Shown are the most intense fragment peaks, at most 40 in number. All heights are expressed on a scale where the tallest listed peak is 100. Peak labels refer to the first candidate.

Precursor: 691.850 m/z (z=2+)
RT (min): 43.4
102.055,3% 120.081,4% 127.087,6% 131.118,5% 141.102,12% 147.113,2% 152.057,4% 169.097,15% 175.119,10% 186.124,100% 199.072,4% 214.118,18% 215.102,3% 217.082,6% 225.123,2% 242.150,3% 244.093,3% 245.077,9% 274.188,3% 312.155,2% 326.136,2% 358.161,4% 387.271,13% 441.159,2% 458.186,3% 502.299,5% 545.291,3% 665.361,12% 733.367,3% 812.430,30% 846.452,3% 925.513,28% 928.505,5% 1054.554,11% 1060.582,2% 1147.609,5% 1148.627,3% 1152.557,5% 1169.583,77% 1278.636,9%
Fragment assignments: 175.119 y1 +R; 274.188 y2 +V; 387.271 y3 +L; 502.299 y4 +D; 665.361 y5 +Y; 812.430 y6 +F; 925.513 y7 +I; 1054.554 y8 +E; 1169.583 y9 +N[+0.9840]; 214.118 b2 +NV; 458.186 b4 +N[+0.9840]E; 1152.557 y9-NH3; 441.159 b4-NH3; 186.124 a2; 215.102 int VN[+0.9840]; 217.082 int N[+0.9840]E-CO; 245.077 int N[+0.9840]E; 358.161 int N[+0.9840]EI; 102.055 imm(E); 120.081 imm(F)
Best hit: NVN[+0.9840]EIFYDLVR
ID confidence: 99%
Not ruled out: n/a
Modified residues: deamidation on N3 | Calculated monoisotopic mass: 1381.6878 Da | Matched intensity: 79% | Bonds covered: 9 of 10

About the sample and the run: The sample material stems from Homo sapiens. Conditions of this sample: run type: fraction series; strain: Hep3B; material: cells; health: hepatocellular carcinoma; method: Q Exactive, data-dependent LC-MS/MS; fraction: fraction 3. Fragmentation by HCD.